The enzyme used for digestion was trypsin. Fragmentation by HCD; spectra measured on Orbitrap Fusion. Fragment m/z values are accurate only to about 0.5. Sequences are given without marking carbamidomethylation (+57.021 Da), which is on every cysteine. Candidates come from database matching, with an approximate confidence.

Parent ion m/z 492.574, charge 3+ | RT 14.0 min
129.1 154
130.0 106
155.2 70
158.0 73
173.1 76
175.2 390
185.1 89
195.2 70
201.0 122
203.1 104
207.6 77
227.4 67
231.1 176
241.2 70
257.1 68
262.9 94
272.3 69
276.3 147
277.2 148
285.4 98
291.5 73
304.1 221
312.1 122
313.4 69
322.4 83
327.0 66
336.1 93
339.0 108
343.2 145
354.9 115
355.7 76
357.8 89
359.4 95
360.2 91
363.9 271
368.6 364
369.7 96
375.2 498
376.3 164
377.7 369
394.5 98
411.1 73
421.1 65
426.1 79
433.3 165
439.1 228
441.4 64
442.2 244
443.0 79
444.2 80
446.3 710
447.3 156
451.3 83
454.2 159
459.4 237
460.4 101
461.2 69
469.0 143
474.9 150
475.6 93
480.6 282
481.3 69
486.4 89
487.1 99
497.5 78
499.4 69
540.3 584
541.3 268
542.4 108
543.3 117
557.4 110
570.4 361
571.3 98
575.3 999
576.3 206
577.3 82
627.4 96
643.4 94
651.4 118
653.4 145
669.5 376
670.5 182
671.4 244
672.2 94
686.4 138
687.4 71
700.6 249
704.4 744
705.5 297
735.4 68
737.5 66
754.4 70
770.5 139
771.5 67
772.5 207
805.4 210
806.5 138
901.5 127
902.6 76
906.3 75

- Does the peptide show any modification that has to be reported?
  No reportable modification.

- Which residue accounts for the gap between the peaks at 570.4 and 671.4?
  The gap is 101.0, which matches threonine (T), residue mass 101.0.

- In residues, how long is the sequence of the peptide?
  Residues: 13.

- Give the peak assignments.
  175.2 y1 +R
304.1 y2 +E
375.2 y3 +A
446.3 y4 +A
575.3 y5 +E
704.4 y6 +E
805.4 y7 +T
906.3 y8 +T
343.2 b3 +ADR
570.4 b5 +VQ
671.4 b6 +T
772.5 b7 +T
901.5 b8 +E
451.3 b8^2+
651.4 b12^2+
754.4 b7-18
377.7 b7-18^2+
376.3 y3 iso1
447.3 y4 iso1
571.3 b5 iso1
576.3 y5 iso1
705.5 y6 iso1
806.5 y7 iso1
902.6 b8 iso1

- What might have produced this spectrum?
  * ADRVQTTEEAAER (confident)

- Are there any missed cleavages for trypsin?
  Total missed: 1 (after R3).

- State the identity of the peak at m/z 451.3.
  The ion b8^2+ gives the peak at m/z 451.3; it corresponds to the first 8 residues (ADRVQTTE), charge 2+.

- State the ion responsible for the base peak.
  The ion y5 accounts for m/z 575.3: the last 5 residues (EAAER), charge 1+.

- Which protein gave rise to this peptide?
  DUF1508 domain-containing protein (BK022_15025, A0A1S1P5Y1), residues 37 to 49.